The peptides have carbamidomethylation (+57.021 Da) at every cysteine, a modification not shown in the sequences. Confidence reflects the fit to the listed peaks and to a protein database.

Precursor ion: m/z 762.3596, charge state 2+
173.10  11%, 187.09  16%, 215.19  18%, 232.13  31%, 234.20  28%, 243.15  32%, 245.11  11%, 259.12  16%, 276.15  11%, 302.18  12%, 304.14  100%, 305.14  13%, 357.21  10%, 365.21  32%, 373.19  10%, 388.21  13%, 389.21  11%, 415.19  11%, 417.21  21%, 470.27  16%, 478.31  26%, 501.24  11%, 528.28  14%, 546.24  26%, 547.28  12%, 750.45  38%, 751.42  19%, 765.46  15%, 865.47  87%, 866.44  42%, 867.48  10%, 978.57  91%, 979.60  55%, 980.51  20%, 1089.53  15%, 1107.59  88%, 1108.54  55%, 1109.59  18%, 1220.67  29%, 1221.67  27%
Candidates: {"DGMLEIDGSQIMSK": "99%"}
Modifications: none | Molecular formula: C62H106N16O24S2 | Error: +2.6 ppm | Matched intensity: 74% | Bonds covered: 9 of 13 | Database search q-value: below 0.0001 | Protein: glycine--tRNA ligase (Nmar_0063, A9A554) | Location: 56-69 | Residues whose order the peaks leave open: D1-G2, G8-Q10, S13-K14
Peaks accounted for: 234.20 = y2 | 365.21 = y3 | 478.31 = y4 | 750.45 = y7 | 865.47 = y8 | 978.57 = y9 | 1107.59 = y10 | 1220.67 = y11 | 173.10 = b2 | 304.14 = b3 | 417.21 = b4 | 546.24 = b5 | 1089.53 = y10-H2O | 528.28 = b5-H2O | 276.15 = a3 | 547.28 = b5 M+1 | 751.42 = y7 M+1 | 866.44 = y8 M+1 | 979.60 = y9 M+1 | 1108.54 = y10 M+1 | 1221.67 = y11 M+1

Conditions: The sample under study is from Nitrosopumilus maritimus SCM1. Conditions of this sample: strain: SCM1; material: whole cells; medium: trace metal clean medium with 1 mM ammonia. The digestion used trypsin. The mass spectrometer was Orbitrap Fusion. Fragment m/z values are accurate only to about 0.5.